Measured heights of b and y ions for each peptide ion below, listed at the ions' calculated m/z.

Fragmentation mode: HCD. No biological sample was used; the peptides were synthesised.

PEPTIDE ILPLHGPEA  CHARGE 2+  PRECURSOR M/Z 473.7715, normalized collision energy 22
227.175(39.99) b2
360.687(75.00) y7^2
373.172(1.00) y4
417.229(4.00) y8^2
429.248(1.00) b8^2
510.231(3.00) y5
623.315(1.00) y6
720.367(100.00) y7
833.452(3.00) y8

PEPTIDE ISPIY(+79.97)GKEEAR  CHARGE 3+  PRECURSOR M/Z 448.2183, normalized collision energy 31
175.119(6.00) y1
201.123(16.00) b2
246.156(18.01) y2
298.176(2.00) b3
345.182(2.00) y6^2
375.199(9.00) y3
466.697(37.01) y7^2
504.241(12.00) y4
523.239(40.99) y8^2
571.766(100.00) y9^2
615.282(20.00) y10^2
632.336(3.00) y5
689.358(22.00) y6
932.387(37.99) y7
1045.471(13.00) y8

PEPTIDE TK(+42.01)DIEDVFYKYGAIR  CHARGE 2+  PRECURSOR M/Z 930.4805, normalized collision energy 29
175.119(15.00) y1
272.160(66.99) b2
288.203(3.00) y2
387.187(100.00) b3
416.262(29.00) y4
500.271(28.00) b4
579.325(41.99) y5
629.314(5.00) b5
707.420(30.00) y6
737.390(15.00) y12^2
744.341(20.00) b6
794.904(15.00) y13^2
843.409(10.00) b7
870.483(33.01) y7
879.957(11.00) y14^2
1017.552(77.98) y8
1116.620(33.01) y9
1231.647(43.99) y10
1360.690(47.00) y11
1473.774(15.00) y12
1588.801(43.99) y13

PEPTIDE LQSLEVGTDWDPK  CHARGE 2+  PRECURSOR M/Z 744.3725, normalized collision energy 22
147.113(2.00) y1
242.150(97.02) b2
244.166(62.01) y2
329.182(25.00) b3
359.193(10.00) y3
442.266(8.00) b4
545.272(11.00) y4
571.309(18.01) b5
623.801(4.00) y11^2
660.299(8.00) y5
670.377(22.00) b6
687.830(13.00) y12^2
761.346(11.00) y6
818.368(77.98) y7
828.446(3.00) b8
917.436(46.00) y8
943.473(5.00) b9
1046.479(39.99) y9
1129.552(3.00) b10
1159.563(16.00) y10
1244.579(23.00) b11
1246.595(100.00) y11

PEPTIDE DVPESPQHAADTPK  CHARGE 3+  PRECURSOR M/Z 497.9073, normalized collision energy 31
147.113(17.78) y1
215.103(35.57) b2
244.166(55.56) y2
345.213(40.02) y3
370.190(15.56) y7^2
434.220(6.67) y8^2
460.240(4.45) y4
482.746(51.11) y9^2
526.262(80.03) y10^2
531.277(24.44) y5
590.783(26.67) y11^2
602.314(37.79) y6
639.310(100.00) y12^2
739.373(24.44) y7
867.432(6.67) y8
964.485(35.57) y9
1051.517(15.56) y10
1180.559(4.45) y11

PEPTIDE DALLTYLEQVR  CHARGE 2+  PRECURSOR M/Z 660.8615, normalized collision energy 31
175.119(8.00) y1
187.071(31.01) b2
274.187(4.00) y2
300.155(56.01) b3
402.246(8.00) y3
413.239(6.00) b4
514.287(4.00) b5
531.289(18.01) y4
644.373(27.00) y5
807.436(47.00) y6
908.484(100.00) y7
919.477(1.00) b8
1021.568(43.99) y8
1134.652(4.00) y9

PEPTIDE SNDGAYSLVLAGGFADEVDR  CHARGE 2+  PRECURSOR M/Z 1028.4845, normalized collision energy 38
175.119(100.00) y1
202.082(13.00) b2
290.146(11.00) y2
317.109(11.00) b3
374.131(9.00) b4
389.214(24.00) y3
445.168(9.00) b5
518.257(83.98) y4
608.231(4.00) b6
633.284(12.00) y5
704.321(13.00) y6
851.389(11.00) y7
908.411(18.01) y8
965.432(77.98) y9
1036.469(75.00) y10
1149.553(89.99) y11
1248.622(50.00) y12
1361.706(17.00) y13
1448.738(23.00) y14
1611.801(4.00) y15

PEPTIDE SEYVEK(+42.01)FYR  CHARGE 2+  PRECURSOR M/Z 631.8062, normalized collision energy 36
175.119(17.00) y1
217.082(60.99) b2
338.182(14.00) y2
380.145(18.01) b3
479.214(1.00) b4
485.251(22.00) y3
655.356(42.99) y4
784.399(100.00) y5
883.467(68.99) y6
1046.531(62.01) y7

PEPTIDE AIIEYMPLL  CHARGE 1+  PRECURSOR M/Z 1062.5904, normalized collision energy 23
245.186(2.00) y2
298.213(4.00) b3
342.239(50.00) y3
427.255(16.00) b4
473.279(26.00) y4
590.318(77.00) b5
636.343(4.00) y5
721.359(87.99) b6
818.412(23.00) b7
878.469(5.00) y7
931.496(100.00) b8